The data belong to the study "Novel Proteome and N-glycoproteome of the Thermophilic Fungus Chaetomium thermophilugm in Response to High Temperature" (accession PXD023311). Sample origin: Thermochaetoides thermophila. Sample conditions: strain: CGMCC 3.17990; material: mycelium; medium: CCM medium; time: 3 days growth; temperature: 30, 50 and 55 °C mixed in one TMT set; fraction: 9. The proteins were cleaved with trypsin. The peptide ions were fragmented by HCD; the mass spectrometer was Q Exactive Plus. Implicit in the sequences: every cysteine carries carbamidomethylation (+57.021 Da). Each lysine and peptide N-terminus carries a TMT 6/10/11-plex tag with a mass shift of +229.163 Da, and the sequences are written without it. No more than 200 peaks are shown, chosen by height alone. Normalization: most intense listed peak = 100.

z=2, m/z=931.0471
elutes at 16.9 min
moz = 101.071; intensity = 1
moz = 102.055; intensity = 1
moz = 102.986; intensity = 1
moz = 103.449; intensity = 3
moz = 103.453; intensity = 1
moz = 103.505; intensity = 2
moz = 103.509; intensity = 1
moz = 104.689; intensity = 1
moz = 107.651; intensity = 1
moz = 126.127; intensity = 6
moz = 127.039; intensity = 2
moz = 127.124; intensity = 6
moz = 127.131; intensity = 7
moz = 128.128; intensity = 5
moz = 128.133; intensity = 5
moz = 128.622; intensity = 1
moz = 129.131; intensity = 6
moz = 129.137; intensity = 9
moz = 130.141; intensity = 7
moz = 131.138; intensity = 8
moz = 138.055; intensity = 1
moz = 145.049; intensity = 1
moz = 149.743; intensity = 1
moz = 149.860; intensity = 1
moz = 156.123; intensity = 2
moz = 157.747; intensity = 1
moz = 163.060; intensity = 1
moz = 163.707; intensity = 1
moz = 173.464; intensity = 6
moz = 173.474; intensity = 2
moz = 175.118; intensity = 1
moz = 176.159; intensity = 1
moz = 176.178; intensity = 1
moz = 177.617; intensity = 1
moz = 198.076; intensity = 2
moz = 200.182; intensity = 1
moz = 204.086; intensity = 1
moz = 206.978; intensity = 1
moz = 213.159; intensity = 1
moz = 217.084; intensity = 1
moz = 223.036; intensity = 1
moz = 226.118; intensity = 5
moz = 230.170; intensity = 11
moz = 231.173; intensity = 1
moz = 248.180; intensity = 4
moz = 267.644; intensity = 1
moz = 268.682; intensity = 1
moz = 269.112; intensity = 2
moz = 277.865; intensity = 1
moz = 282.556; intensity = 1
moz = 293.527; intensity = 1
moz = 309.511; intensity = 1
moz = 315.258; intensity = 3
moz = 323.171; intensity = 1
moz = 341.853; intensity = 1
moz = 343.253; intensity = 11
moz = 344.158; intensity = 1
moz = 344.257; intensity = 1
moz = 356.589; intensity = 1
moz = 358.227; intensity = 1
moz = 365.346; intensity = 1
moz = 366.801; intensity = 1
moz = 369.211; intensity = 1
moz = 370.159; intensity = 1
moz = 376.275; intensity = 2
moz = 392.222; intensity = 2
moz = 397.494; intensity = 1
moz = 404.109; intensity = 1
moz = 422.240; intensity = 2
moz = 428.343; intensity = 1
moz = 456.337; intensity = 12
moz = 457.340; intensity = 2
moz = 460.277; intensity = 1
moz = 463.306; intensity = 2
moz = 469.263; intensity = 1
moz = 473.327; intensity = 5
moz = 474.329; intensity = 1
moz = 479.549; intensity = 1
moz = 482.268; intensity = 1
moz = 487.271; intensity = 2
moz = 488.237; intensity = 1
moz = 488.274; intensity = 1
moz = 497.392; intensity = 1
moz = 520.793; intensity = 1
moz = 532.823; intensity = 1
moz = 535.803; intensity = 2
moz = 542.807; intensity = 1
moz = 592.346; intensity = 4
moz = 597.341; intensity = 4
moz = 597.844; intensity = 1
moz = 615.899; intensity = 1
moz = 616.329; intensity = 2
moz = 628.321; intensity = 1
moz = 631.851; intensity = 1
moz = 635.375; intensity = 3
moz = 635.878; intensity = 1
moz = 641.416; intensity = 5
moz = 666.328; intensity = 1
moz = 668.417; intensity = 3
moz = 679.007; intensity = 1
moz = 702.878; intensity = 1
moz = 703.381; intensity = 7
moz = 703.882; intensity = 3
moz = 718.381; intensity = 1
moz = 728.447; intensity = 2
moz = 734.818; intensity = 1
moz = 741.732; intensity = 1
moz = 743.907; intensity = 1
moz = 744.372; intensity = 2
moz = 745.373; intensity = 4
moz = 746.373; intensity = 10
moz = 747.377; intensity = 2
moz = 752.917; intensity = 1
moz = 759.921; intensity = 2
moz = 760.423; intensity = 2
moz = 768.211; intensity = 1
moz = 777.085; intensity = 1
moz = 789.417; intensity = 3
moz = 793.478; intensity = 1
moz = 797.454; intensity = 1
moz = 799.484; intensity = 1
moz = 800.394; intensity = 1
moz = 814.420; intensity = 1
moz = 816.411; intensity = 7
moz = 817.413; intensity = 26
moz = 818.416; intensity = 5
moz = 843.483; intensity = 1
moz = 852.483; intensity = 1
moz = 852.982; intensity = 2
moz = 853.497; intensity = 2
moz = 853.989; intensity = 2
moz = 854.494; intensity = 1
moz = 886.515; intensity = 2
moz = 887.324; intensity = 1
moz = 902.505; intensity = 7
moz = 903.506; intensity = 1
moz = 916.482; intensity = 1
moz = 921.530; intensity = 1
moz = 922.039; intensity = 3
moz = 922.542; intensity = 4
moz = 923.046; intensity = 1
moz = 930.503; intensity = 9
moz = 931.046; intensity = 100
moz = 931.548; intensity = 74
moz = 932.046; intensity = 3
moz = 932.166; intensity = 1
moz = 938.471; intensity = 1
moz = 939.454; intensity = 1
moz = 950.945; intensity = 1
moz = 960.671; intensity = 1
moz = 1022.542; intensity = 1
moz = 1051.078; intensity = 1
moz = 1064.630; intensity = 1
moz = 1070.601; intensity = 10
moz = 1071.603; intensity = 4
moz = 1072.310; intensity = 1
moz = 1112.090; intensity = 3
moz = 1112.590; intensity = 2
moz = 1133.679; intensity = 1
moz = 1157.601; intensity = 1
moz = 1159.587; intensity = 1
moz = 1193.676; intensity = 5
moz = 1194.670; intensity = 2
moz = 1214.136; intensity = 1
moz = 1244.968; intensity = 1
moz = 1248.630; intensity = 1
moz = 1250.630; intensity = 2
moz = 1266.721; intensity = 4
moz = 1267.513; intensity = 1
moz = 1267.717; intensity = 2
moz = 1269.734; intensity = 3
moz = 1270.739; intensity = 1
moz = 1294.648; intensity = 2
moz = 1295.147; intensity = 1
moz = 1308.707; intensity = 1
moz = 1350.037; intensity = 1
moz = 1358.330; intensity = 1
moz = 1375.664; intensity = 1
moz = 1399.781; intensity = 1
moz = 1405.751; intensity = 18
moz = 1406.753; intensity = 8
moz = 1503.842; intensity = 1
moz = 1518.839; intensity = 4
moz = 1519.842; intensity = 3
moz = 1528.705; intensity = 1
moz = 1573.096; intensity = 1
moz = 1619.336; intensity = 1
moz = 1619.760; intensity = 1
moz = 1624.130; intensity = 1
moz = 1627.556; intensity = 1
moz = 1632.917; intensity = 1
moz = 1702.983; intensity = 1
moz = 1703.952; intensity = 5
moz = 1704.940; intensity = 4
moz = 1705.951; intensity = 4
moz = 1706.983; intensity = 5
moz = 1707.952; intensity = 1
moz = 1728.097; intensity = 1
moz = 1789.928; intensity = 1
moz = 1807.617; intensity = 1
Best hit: IIPDEKDESK
ID confidence: 0.99
Close rivals: none found
Formula: C74[13C]12H144N15[15N]3O26 | Monoisotopic mass: 1860.0813 Da | Precursor error: -0.9 ppm | Share of listed intensity explained: 57% | Cleavages seen: 8 of 9
Marked peaks: 376.275: y1+, 463.306: y2+, 592.346: y3+, 1064.630: y5+, 532.823: y5++, 1193.676: y6+, 597.341: y6++, 1308.707: y7+, 1405.751: y8+, 703.381: y8++, 1518.839: y9+, 759.921: y9++, 343.253: b1+, 456.337: b2+, 668.417: b4+, 797.454: b5+, 1269.734: b7+, 635.375: b7++, 315.258: a1+, 428.343: a2+, 922.039: parent-H2O++, 931.046: parent++, 102.055: Imm-E, 230.170: whole tag, 126.127: reporter ion, 127.124: reporter ion, 127.131: reporter ion, 128.128: reporter ion, 128.133: reporter ion, 129.131: reporter ion, 129.137: reporter ion, 130.141: reporter ion, 131.138: reporter ion, 231.173: whole tag isotope, 344.257: b1+ isotope, 457.340: b2+ isotope, 597.844: y6++ isotope, 635.878: b7++ isotope, 703.882: y8++ isotope, 760.423: y9++ isotope, 922.542: parent-H2O++ isotope, 923.046: parent-H2O++ 2nd isotope, 931.548: parent++ isotope, 932.046: parent++ 2nd isotope, 1194.670: y6+ isotope, 1270.739: b7+ isotope, 1406.753: y8+ isotope, 1519.842: y9+ isotope